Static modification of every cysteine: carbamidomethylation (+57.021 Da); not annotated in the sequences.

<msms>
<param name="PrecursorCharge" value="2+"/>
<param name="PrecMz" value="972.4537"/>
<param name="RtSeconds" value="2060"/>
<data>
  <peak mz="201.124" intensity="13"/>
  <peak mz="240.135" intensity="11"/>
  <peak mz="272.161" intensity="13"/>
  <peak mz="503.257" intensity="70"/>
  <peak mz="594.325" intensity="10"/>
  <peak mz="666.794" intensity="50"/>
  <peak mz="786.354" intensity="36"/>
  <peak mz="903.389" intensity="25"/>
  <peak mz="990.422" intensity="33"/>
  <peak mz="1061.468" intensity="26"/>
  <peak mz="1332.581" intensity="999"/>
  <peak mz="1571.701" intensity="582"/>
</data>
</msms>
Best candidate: SIATPAAPSSASGGGNDSPSGR
Reliability: 0.90
Runners-up: none in contention
PTMs: none | Chemical formula: C77H126N26O33 | Precursor error: -2.7 ppm | Share of listed intensity explained: 100% | Bonds covered: 8 of 21 | Source protein: PNPLA domain-containing protein (CHLRE_04g214700v5, A0A2K3DTR7) | Residues: 389-410 | Measured neutral mass: 1942.893 Da
Peaks accounted for:
1332.581 y15
1571.701 y18
503.257 y5
666.794 y15(2+)
786.354 y18(2+)
990.422 y11
1061.468 y12
903.389 y10
201.124 b2
272.161 b3
240.135 internal-PAA
594.325 b7-18

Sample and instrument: The sample under study is from Chlamydomonas reinhardtii. Lipid droplets were isolated from nitrogen-starved Chlamydomonas reinhardtii wild type and two abhd1 insertional knockout mutants. Label-free proteomics compares the LD protein composition between the mutants and wild type, with three replicates each. Recorded for this sample: material: isolated lipid droplets; treatment: nitrogen starvation; genotype: wild type. The proteins had been digested by trypsin. Measurements were performed with Q Exactive HF as the instrument.